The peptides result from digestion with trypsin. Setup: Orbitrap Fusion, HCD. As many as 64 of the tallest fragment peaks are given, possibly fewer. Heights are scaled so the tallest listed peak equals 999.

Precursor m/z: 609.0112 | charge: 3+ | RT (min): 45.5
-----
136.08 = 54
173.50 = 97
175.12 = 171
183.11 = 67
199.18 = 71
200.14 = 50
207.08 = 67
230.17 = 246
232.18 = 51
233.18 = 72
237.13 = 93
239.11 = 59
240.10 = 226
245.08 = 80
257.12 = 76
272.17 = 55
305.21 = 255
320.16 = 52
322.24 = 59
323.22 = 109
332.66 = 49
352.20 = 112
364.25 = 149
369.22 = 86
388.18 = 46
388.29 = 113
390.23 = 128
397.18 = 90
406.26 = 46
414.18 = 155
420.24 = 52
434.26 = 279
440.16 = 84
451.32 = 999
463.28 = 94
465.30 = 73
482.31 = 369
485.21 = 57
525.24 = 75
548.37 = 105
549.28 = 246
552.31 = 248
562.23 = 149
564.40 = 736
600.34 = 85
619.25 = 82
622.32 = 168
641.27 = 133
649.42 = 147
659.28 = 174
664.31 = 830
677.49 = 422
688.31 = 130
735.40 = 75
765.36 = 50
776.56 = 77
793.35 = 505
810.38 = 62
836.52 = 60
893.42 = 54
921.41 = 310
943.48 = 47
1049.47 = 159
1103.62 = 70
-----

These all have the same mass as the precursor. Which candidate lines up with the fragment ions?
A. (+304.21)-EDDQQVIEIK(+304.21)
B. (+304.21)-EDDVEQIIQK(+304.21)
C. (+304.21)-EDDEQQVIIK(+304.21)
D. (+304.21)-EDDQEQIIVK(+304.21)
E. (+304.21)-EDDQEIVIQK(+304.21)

(+304.21)-EDDEQQVIIK(+304.21), listed as C. A count of matched b and y ions gives 5 for A, 4 for B, 10 for C, 7 for D and 5 for E.

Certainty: very strong, 99%
Peak annotations:
245.08: DE internal
257.12: QQ internal
305.21: whole tag
406.26: a1
434.26: b1
451.32: y1
549.28: b2
564.40: y2
664.31: b3
677.49: y3
765.36: a4
776.56: y4
793.35: b4
893.42: a5
921.41: b5
1049.47: b6